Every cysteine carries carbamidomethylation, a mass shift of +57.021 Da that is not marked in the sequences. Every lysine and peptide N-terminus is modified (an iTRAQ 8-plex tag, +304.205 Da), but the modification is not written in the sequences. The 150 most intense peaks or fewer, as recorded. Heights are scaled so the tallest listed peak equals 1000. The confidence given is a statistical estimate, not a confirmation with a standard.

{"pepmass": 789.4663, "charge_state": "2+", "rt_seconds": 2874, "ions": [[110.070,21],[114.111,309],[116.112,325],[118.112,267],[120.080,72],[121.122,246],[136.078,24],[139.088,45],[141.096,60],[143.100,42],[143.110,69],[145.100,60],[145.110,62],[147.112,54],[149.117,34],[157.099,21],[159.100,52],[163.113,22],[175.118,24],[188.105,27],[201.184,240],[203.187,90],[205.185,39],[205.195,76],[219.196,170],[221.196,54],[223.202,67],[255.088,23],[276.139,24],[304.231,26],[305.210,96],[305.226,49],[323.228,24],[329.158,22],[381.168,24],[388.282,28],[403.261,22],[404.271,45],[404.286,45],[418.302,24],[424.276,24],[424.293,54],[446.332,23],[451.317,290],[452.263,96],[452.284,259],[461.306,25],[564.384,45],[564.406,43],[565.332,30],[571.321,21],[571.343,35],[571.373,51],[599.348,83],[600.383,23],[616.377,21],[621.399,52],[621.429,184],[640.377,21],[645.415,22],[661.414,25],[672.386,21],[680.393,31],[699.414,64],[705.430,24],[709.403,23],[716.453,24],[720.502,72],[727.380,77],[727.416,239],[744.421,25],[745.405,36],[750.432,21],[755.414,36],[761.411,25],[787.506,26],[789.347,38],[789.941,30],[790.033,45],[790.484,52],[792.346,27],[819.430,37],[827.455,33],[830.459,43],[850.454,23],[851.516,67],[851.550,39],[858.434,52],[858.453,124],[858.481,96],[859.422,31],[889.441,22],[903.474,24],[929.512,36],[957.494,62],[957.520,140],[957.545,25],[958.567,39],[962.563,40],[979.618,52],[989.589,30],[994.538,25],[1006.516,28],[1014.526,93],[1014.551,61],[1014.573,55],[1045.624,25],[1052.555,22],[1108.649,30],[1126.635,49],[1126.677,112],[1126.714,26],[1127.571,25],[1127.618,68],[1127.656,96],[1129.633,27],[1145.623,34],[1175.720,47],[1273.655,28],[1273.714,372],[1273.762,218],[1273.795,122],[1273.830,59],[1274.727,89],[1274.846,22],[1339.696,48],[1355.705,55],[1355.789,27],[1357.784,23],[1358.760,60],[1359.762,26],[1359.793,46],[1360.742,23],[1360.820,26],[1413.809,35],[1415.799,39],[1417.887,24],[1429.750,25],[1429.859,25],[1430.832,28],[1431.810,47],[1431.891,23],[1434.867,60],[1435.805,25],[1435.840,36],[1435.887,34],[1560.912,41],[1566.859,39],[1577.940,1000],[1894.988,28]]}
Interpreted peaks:
114.111	reporter
116.112	reporter
118.112	reporter
121.122	reporter
424.293	a1
451.317	y1
452.284	b1
564.406	y2
571.343	a2
599.348	b2
621.429	y3
699.414	a3
709.403	b3-H2O
720.502	y4
727.416	b3
830.459	a4
851.516	y5
858.453	b4
957.520	b5
962.563	y6-NH3
1014.551	b6
1126.677	y7
1127.618	b7
1577.940	p
Putative IDs:
* FFQMVGLK (99%)
Elemental formula: C61[13C]14H120N16[15N]2O16S
Error: -5.1 ppm
Cleavages seen: 7 of 7
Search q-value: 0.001
Organism: Felis catus
Observed mass: 1576.918 Da

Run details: Sample: Felis catus. Recorded for this sample: time: 7 days post-infection. Peptides were generated by digestion with trypsin. For these measurements the instrument was TripleTOF 5600.